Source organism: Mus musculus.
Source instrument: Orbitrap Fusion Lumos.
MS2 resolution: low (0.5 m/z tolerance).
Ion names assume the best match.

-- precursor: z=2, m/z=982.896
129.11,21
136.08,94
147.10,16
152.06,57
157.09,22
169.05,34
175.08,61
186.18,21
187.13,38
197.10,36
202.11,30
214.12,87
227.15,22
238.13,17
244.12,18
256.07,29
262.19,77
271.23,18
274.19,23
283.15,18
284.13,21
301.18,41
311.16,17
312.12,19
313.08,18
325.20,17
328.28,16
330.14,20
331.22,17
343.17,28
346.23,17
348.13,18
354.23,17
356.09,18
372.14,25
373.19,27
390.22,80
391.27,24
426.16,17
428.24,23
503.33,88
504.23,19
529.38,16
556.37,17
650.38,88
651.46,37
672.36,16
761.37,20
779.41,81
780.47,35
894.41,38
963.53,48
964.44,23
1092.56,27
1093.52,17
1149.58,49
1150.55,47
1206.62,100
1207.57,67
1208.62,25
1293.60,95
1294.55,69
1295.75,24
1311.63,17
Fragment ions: 1206.62 y11-98, 1293.60 y12-98, 650.38 y5, 503.33 y4, 214.12 b2, 779.41 y6, 390.22 y3, 262.19 y2, 1294.55 y12-98 M+1, 1207.57 y11-98 M+1, 175.08 y1, 1149.58 y10-98, 963.53 y8-98, 301.18 b3, 894.41 y7, 651.46 y5 M+1, 197.10 b2-17, 780.47 y6 M+1, 1092.56 y9-98, 373.19 y3-17, 372.14 y3-18, 391.27 y3 M+1, 964.44 y8-98 M+1, 428.24 b5-17, 157.09 y1-18, 186.18 a2, 284.13 b3-17, 761.37 y6-18, 504.23 y4 M+1, 283.15 b3-18, 244.12 y2-18, 556.37 b6-18, 1093.52 y9-98 M+1
Peptide matches: {"VNSSGESGGES[Phospho]DEFLQSR": 0.90}
PTMs: phosphorylation on S11; Formula: C75H118N23O37P; Calculated mass: 1963.7797 Da; Explained intensity: 66%; Protein: Eukaryotic translation initiation factor 5B (Eif5b, Q05D44); Order not shown by the fragments: V1-N2, S4-S11